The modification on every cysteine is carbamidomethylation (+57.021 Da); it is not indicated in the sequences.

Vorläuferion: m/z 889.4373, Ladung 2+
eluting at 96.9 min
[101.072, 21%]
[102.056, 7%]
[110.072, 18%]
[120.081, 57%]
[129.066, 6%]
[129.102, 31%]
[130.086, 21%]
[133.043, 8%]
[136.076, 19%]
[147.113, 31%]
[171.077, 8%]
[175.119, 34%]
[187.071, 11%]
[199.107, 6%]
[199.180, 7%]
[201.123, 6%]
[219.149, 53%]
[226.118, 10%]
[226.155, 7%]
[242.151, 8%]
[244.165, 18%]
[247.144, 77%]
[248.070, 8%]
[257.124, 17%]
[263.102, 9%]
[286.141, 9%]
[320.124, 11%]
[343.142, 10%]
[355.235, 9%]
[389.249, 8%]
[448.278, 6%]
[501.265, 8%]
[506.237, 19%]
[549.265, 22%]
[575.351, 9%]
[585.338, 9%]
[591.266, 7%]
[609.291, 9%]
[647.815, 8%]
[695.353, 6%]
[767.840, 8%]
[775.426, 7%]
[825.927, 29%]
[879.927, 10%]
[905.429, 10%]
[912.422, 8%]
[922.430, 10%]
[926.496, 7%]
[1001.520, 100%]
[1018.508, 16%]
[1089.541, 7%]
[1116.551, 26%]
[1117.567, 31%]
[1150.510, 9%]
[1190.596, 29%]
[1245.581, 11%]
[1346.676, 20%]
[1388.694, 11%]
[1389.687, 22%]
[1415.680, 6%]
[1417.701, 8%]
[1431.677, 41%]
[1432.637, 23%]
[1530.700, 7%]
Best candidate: CSIAGVTYGHFPELAR
Probability: 95%
Mods: only the fixed ones
Chemical formula: C79H120N22O23S
Calculated mass: 1776.8617 Da
Share of listed intensity explained: 23%
Backbone bonds with an ion: 8 of 15
Source protein: Phospholipid-transporting ATPase IB (ATP8A2, Q9NTI2)
Neutral mass: 1776.860 Da
Fragment ions: immonium E = 102.056, immonium H = 110.072, immonium F = 120.081, a1 = 133.043, immonium Y = 136.076, y1 = 175.119, int IAG = 242.151, b2 = 248.070, b3-H2O = 343.142, y5 = 585.338, y8 = 926.496, y9 = 1089.541, y10 = 1190.596, y12 = 1346.676, y13 = 1417.701
Probably co-isolated: VFVGEEDPEAESVTLR, 2+, precursor 888.94. Ions: b2 = 247.144, y3 = 389.249, y5 = 575.351, y7 = 775.426, y9 = 1001.520, y10 = 1116.551

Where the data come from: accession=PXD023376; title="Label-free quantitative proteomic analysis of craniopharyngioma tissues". The biological material was derived from Homo sapiens. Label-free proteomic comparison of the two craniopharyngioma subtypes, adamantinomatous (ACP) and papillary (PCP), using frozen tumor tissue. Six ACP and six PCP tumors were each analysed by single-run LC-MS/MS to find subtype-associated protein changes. Sample details: material: tumor tissue; clinical group: adamantinomatous craniopharyngioma. Proteins were cut into peptides with trypsin. Spectra from Q Exactive Plus, fragmentation method HCD.